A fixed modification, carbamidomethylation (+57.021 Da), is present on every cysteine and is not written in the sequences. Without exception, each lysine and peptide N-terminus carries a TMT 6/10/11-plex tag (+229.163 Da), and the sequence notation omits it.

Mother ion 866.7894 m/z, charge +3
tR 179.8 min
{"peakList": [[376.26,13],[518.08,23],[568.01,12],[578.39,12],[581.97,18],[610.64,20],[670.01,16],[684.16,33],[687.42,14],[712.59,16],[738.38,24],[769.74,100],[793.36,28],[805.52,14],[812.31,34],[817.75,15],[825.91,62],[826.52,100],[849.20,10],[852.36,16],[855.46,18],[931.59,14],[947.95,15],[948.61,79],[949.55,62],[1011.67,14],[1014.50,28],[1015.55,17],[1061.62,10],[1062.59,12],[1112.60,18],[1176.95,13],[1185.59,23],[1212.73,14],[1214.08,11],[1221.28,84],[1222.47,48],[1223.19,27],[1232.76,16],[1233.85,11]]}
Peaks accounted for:
m/z 376.26: y1
m/z 518.08: b6^2
m/z 578.39: y3
m/z 581.97: b7^2
m/z 610.64: b8^2
m/z 684.16: b9^2
m/z 712.59: b10^2
m/z 738.38: y4
m/z 769.74: b11^2
m/z 825.91: b12^2
m/z 948.61: y6
m/z 1061.62: y7
m/z 1232.76: y9
m/z 1233.85: y9 M+1
Shortlist:
1. IDRYT[Formyl]QQGFGNLPICMAK, moderate, 80%
2. anything else, very weak, 20%

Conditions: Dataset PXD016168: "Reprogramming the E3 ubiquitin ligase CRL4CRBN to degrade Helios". Derived from Homo sapiens. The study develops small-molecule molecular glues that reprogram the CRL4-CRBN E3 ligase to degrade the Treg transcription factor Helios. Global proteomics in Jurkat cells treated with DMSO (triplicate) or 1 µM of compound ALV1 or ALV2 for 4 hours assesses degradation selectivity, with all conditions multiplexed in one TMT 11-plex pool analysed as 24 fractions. Proteolysis: trypsin. MS/MS on Orbitrap Fusion Lumos, fragmentation by CID. Fragments were measured at unit resolution, so match them within 0.5 m/z.